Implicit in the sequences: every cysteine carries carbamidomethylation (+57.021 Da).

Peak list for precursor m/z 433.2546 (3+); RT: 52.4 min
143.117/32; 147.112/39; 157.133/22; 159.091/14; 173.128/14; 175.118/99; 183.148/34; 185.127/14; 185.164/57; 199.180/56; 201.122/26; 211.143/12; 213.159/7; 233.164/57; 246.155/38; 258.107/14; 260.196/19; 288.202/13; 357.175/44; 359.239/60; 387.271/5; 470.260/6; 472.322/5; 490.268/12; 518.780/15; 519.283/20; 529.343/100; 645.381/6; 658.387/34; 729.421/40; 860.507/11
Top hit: VIADAVAEGLLAR
Confidence: 50%
Close rivals: VIADAVAEGLIAR (50%)
Peaks accounted for (best match):
y1	175.118
y2	246.155
y3	359.239
y4	472.322
y5	529.343
y6	658.387
y7	729.421
b2	213.159
b5	470.260
a2	185.164
IA-CO internal	157.133
IA internal	185.127
ADA internal	258.107
ADAV internal	357.175

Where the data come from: Protease: trypsin. Measured on Q Exactive HF.